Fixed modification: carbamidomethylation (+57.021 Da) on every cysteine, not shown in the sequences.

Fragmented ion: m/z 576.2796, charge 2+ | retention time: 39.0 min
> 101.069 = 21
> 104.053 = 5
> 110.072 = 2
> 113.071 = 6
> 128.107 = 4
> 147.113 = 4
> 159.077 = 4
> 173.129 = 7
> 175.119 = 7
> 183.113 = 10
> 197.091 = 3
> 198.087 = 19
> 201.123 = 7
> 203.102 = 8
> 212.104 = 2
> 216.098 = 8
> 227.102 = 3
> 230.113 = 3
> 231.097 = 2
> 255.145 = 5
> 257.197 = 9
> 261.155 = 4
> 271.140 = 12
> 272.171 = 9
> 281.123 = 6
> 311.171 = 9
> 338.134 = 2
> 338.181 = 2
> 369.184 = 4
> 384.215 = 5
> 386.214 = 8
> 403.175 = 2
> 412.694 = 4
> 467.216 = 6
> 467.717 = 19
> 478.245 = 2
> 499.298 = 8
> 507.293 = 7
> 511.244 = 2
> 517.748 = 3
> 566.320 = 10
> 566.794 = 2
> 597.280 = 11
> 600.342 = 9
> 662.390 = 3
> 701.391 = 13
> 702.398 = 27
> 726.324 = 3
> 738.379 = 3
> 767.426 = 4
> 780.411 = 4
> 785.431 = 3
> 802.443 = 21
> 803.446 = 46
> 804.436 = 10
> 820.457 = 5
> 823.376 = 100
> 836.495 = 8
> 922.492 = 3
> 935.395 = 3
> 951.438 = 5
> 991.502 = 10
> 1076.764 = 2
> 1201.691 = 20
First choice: VTQPEMQYR
Chance of being right: 99%
Mods: none
Chemical formula: C49H78N14O16S
Precursor mass error: +0.5 ppm
Share of listed intensity explained: 33%
Bonds covered: 6 of 8
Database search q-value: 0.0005
Protein match: AT03545p (wam, Q9VCN4)
Residues: 521-529
Neutral mass: 1150.545 Da
Stretches of unproven order: V1-T2, M6-Q7
Peak labels: 175.119 -> y1 +R, 338.181 -> y2 +Y, 597.280 -> y4 +MQ, 726.324 -> y5 +E, 823.376 -> y6 +P, 951.438 -> y7 +Q, 201.123 -> b2 +VT, 467.216 -> y7-H2O^2+, 183.113 -> b2-H2O, 311.171 -> b3-H2O, 173.129 -> a2, 101.069 -> imm(Q), 104.053 -> imm(M)

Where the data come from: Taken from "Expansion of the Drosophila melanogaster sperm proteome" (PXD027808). The biological source of the sample is Drosophila melanogaster. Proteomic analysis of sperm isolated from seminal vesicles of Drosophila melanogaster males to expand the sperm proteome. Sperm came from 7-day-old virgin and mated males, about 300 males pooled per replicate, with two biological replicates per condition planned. The sample: strain: w1118; material: sperm from seminal vesicles; time: 7 days old; medium: cornmeal medium. Digestion of the proteins employed trypsin. Recorded on Q Exactive.